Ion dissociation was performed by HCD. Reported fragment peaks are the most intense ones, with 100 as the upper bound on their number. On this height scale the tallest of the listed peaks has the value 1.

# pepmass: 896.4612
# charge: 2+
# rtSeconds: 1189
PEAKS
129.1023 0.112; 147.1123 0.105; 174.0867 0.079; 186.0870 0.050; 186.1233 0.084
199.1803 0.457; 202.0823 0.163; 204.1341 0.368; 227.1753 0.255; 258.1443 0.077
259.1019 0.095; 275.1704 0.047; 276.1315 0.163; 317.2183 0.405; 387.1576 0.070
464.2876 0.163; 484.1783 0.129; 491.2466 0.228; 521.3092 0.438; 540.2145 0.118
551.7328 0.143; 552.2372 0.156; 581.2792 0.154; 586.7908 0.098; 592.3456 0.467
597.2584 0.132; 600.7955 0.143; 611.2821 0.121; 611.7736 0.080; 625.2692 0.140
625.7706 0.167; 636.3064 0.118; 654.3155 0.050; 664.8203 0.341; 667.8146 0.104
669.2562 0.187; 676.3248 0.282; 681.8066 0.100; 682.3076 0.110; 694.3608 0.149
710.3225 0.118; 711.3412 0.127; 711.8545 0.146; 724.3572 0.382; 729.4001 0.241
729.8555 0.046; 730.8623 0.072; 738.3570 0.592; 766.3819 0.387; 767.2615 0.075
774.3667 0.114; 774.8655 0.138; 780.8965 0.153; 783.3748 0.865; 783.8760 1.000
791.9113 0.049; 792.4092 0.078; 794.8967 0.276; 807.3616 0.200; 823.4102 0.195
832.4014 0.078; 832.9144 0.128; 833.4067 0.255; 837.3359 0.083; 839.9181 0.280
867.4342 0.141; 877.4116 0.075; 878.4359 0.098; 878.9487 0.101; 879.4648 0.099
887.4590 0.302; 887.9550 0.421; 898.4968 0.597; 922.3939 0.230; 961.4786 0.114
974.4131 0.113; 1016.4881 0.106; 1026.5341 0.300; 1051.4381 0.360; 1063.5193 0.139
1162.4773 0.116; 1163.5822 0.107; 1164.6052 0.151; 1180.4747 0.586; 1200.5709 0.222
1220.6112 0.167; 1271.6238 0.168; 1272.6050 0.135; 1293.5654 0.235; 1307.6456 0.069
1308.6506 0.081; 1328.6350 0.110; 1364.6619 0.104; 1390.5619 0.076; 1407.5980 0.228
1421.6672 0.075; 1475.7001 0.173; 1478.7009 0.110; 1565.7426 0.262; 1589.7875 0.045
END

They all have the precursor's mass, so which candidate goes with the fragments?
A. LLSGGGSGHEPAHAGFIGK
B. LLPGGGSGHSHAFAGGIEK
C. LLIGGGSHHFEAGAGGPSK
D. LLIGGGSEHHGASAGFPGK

Choice A (LLSGGGSGHEPAHAGFIGK). Matching b and y ions: 32 for A, 6 for B, 6 for C and 8 for D.

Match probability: 99%
Peak labels: 783.8760 (y17 2+ isotope) | 783.3748 (y17 2+) | 738.3570 (b16 2+) | 592.3456 (y6) | 199.1803 (a2) | 521.3092 (y5) | 887.9550 (parent-NH3 2+) | 317.2183 (y3) | 766.3819 (b9) | 204.1341 (y2) | 664.8203 (b15 2+) | 887.4590 (parent-H2O 2+) | 1026.5341 (y10) | 839.9181 (y18 2+) | 794.8967 (b17 2+) | 1565.7426 (y17) | 227.1753 (b2) | 729.4001 (y7) | 1200.5709 (b13) | 823.4102 (b18 2+) | 1475.7001 (b16) | 1271.6238 (b14) | 1220.6112 (y12) | 276.1315 (internal AGF) | 464.2876 (y4) | 202.0823 (internal SGG) | 581.2792 (internal PAHAGF) | 600.7955 (b13 2+) | 1063.5193 (b12) | 774.8655 (y17-NH3 2+) | 711.3412 (y15 2+) | 636.3064 (b14 2+) | 774.3667 (y17-H2O 2+) | 129.1023 (y1-H2O) | 1328.6350 (b15) | 1478.7009 (y16) | 1163.5822 (y11) | 147.1123 (y1) | 1364.6619 (y14) | 259.1019 (internal SGGG) | 186.1233 (y2-H2O) | 1308.6506 (y13 isotope) | 258.1443 (internal LSG) | 1421.6672 (y15) | 877.4116 (b10-H2O) | 730.8623 (y16-H2O 2+) | 1307.6456 (y13) | 654.3155 (y13 2+)